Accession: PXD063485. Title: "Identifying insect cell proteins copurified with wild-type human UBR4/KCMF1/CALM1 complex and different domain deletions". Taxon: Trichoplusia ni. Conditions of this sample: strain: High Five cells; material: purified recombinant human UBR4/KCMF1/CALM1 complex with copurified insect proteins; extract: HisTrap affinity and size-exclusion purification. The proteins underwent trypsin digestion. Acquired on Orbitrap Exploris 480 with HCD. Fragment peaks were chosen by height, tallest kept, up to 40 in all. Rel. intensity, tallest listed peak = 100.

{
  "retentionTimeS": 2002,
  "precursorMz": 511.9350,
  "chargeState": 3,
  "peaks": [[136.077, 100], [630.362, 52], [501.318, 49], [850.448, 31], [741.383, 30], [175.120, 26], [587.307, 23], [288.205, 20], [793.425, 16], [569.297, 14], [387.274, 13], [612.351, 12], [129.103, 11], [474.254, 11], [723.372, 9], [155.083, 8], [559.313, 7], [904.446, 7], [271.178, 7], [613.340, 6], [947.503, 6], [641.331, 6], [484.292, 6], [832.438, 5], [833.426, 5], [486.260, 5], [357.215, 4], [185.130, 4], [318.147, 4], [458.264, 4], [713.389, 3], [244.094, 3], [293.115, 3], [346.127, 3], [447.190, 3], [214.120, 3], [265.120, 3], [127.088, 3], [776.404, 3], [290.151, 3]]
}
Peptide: KIDETPGYENVIR (99%)
Modifications: none
Formula: C67H108N18O23
Theoretical neutral mass: 1532.7835 Da
Precursor mass error: -0.2 ppm
Matched intensity: 95%
Protein: Cyclin-T-like (LOC113504303, A0A7E5WQB7)
Position in protein: 573-585
Species: Trichoplusia ni
Observed mass: 1532.783 Da
Order not fixed by the main ion series: K1-D3
Fragment ions: internal-PG-CO 127.09 | imm. Y 136.08 | internal-PG 155.08 | y1 175.12 | internal-NV 214.12 | internal-EN 244.09 | internal-YE-CO 265.12 | y2-NH3 271.18 | y2 288.21 | internal-YE 293.12 | internal-PGY 318.15 | internal-DET 346.13 | b3 357.22 | y3 387.27 | internal-PGYE 447.19 | a4 458.26 | y8(2+) 474.25 | y4-NH3 484.29 | b4 486.26 | y4 501.32 | a5 559.31 | b5-H2O 569.30 | b5 587.31 | y5-H2O 612.35 | y5-NH3 613.34 | y5 630.36 | a7 713.39 | b7-H2O 723.37 | b7 741.38 | y6-NH3 776.40 | y6 793.43 | y7-H2O 832.44 | y7-NH3 833.43 | y7 850.45 | b8 904.45 | y8 947.50